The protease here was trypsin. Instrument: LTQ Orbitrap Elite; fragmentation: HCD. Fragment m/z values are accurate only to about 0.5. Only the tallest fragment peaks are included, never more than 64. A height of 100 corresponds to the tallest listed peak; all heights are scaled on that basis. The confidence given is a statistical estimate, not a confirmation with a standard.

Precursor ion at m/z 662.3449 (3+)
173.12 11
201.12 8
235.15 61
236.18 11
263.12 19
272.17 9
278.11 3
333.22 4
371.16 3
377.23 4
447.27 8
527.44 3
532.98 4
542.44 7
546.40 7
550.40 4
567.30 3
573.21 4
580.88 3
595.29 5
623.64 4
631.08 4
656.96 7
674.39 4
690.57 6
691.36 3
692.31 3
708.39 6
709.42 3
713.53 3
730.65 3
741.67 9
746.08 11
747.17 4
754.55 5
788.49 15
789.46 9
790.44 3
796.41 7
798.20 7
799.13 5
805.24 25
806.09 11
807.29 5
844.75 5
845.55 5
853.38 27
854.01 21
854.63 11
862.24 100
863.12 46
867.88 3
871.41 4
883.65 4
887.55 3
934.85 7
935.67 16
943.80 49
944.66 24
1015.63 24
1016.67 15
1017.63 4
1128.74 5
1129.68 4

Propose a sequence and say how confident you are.
VYNTQNHIGAVNQVNSVK
Probability: 99%
Other possibilities: none close

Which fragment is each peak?
y_3: 333.22
y_4: 447.27
y_5: 546.40
y_6: 674.39
y_7: 788.49
y_8: 887.55
y_10: 1015.63
y_11: 1128.74
y_13(2+): 690.57
y_14(2+): 754.55
y_15(2+): 805.24
y_16(2+): 862.24
y_17(2+): 943.80
b_2: 263.12
b_3: 377.23
a_2: 235.15
y_7 isotope: 789.46
y_10 isotope: 1016.67
y_11 isotope: 1129.68

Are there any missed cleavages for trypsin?
No missed cleavages.

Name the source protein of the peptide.
Anti-sigma-28 factor FlgM family protein (Ccel_0092, B8I4C6, Ruminiclostridium cellulolyticum), residues 13 to 30.

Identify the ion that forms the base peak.
m/z 862.24 = y_16(2+); the last 16 residues (NTQNHIGAVNQVNSVK), charge 2+.